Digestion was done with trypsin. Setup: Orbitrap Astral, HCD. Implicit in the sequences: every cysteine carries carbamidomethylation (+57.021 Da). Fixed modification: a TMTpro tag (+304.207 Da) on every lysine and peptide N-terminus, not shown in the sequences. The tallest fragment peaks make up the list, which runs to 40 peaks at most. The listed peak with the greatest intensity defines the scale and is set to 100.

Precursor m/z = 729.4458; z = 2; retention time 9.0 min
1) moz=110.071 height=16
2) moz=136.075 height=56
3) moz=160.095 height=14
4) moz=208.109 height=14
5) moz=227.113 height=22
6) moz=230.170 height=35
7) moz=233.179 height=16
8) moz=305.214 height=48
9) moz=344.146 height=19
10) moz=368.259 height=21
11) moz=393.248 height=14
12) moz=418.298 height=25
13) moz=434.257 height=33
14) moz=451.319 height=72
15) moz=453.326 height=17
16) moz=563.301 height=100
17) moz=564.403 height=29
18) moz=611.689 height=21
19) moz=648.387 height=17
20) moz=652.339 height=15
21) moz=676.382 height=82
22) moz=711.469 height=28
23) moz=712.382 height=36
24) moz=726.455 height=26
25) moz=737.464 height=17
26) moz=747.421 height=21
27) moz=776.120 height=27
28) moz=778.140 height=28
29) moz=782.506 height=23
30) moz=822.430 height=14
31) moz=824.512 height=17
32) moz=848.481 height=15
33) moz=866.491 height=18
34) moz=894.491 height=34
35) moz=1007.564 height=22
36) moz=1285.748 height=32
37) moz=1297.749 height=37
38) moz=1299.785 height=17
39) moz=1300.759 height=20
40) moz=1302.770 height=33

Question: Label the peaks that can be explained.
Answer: {"451.319": "y1+ +K", "564.403": "y2+ +L", "711.469": "y3+ +F", "782.506": "y4+ +A", "434.257": "b1+ +E", "563.301": "b2+ +E", "676.382": "b3+ +I", "747.421": "b4+ +A", "894.491": "b5+ +F", "1007.564": "b6+ +L", "648.387": "a3+", "866.491": "a5+", "305.214": "tag ion"}

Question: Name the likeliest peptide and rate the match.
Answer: EEIAFLK
Confidence in the match: confident, 99%

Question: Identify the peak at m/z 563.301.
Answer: Peak at m/z 563.301, assigned b2+: the first 2 residues (EE), charge 1+.

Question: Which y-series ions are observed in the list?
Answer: y1, y2, y3 and y4.

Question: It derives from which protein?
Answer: Abnormal spindle-like microcephaly-associated protein (ASPM, Q8IZT6), residues 1068 to 1074; the same sequence is also encoded elsewhere (other genes: 3).